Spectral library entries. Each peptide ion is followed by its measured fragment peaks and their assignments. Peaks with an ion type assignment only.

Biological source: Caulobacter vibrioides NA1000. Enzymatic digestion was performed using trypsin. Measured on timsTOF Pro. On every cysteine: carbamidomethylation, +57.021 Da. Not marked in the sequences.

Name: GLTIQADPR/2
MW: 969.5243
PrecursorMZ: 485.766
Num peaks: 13
254.145 23 b3-H2O+
272.168 100 y2+
367.236 5 b4-H2O+
458.232 14 y4+
477.262 7 precursor-NH3++
495.294 4 b5-H2O+
568.276 14 y5-H2O+
584.348 3 b6+
586.288 49 y5+
681.353 8 b7-H2O+
699.379 16 y6+
800.421 46 y7+
913.504 3 y8+
Estimated probability: 99%

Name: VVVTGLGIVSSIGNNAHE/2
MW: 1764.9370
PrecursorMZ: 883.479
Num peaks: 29
280.200 6 b3-H2O+
285.120 11 y2+
298.215 8 b3+
371.227 19 int. VTGL
438.269 12 b5-H2O+
456.281 30 b5+
470.198 11 y4+
541.370 8 a6+
569.362 23 b6+
598.390 10 a7+
608.379 18 b7-H2O+
626.387 47 b7+
641.262 52 y6+
711.471 14 a8+
721.460 14 b8-H2O+
739.471 58 b8+
754.344 24 y7+
784.404 7 y16++
838.543 25 b9+
841.379 19 y8+
910.394 9 y9-H2O+
911.376 9 y9-NH3+
925.567 7 b10+
928.411 100 y9+
1027.483 81 y10+
1140.559 13 y11+
1197.581 41 y12+
1367.684 17 y14+
1468.735 21 y15+
Estimated probability: 99%